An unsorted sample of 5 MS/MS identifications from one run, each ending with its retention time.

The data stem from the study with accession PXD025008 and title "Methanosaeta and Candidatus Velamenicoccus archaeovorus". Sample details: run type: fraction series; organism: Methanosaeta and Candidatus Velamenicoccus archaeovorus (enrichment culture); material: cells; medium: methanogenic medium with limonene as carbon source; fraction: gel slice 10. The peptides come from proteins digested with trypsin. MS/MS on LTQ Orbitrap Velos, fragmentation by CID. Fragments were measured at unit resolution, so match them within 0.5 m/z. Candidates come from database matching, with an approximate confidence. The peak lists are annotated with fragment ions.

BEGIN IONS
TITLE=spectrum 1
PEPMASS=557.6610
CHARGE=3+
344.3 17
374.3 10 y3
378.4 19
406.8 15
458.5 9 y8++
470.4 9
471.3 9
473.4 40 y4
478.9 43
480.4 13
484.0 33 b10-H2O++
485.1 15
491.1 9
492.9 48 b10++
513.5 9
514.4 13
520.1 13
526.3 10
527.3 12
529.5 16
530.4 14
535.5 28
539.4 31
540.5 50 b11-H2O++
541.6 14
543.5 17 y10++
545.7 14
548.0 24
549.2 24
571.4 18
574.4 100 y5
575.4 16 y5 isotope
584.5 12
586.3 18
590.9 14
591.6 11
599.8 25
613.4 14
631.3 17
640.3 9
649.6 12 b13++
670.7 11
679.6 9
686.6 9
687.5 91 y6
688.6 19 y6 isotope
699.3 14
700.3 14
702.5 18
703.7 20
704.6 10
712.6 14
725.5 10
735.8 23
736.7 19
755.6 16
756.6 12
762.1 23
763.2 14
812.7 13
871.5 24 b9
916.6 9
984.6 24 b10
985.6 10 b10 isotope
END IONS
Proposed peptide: GKLDATIGDIITVNIK, probability 0.99
Elution time: 63.7 minutes

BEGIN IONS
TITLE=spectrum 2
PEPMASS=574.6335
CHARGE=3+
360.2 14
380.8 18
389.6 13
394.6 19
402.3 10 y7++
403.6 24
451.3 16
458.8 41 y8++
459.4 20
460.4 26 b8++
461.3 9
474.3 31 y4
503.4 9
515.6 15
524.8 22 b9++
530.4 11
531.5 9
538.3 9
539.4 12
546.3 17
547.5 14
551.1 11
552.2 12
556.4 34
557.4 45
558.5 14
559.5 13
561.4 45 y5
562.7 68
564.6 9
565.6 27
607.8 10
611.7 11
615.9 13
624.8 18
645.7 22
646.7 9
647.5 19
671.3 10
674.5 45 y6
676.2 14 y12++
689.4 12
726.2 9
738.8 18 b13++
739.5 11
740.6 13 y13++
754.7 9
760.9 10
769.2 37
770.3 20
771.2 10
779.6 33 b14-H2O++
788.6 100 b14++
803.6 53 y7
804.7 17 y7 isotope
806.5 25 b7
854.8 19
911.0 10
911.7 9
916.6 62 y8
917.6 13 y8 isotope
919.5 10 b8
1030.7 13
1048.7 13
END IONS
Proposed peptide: EIESM[+15.9949]TVLELSDLVK, probability 0.99
Elution time: 70.2 minutes

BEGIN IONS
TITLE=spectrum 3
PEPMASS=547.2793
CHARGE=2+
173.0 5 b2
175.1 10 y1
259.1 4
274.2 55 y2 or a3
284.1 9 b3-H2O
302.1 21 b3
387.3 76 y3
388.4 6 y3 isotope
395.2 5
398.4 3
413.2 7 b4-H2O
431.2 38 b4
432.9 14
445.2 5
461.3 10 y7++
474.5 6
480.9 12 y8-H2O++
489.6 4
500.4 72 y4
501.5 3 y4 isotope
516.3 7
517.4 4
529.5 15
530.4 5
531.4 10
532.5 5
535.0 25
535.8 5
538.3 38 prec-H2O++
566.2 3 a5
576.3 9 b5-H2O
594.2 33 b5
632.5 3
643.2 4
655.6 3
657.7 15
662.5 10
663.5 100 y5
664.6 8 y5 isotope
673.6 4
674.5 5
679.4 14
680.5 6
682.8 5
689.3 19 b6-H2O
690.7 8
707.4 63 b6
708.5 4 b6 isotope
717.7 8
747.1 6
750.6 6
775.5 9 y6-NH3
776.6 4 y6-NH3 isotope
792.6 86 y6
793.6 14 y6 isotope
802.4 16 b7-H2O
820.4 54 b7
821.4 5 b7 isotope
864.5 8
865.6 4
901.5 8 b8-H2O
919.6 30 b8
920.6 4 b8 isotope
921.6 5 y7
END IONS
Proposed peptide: DGEEYLIVR, probability 0.99
Elution time: 45.8 minutes

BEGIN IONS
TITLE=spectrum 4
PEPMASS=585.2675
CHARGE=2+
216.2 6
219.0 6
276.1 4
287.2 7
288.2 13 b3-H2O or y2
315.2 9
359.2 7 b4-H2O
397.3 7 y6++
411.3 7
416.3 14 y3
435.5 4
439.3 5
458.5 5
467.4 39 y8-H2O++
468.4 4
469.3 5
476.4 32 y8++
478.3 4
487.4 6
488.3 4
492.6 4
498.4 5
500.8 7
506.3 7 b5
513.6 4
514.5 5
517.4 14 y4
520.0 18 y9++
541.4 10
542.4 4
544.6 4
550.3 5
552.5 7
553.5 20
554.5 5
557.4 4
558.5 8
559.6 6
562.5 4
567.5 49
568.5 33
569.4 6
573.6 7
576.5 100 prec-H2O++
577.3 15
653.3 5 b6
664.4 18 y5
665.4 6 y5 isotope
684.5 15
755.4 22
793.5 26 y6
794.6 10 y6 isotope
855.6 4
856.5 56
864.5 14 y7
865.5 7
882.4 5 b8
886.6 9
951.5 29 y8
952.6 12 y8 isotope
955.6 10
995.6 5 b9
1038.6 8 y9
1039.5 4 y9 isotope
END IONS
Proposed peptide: MSSAEM[+15.9949]TQLR, probability 0.99
Elution time: 17.1 minutes

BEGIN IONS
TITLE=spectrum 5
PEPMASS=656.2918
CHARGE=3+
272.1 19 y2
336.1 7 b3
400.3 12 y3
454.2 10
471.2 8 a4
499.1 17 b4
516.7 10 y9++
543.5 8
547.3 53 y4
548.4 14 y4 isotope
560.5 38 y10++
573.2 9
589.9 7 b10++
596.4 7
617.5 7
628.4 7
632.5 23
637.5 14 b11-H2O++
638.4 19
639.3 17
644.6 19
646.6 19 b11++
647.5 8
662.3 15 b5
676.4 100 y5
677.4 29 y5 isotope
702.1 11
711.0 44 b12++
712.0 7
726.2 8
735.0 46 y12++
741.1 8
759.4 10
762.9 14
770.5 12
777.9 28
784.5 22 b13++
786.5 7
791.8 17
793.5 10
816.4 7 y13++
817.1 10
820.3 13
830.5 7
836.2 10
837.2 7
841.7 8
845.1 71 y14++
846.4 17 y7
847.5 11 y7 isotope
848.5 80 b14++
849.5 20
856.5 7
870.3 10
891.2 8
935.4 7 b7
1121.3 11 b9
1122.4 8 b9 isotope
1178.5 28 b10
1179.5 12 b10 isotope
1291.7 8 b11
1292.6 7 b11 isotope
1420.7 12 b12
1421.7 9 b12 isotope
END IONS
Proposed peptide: DYGYYWSGEGIEFQPR, probability 0.99
Elution time: 66.9 minutes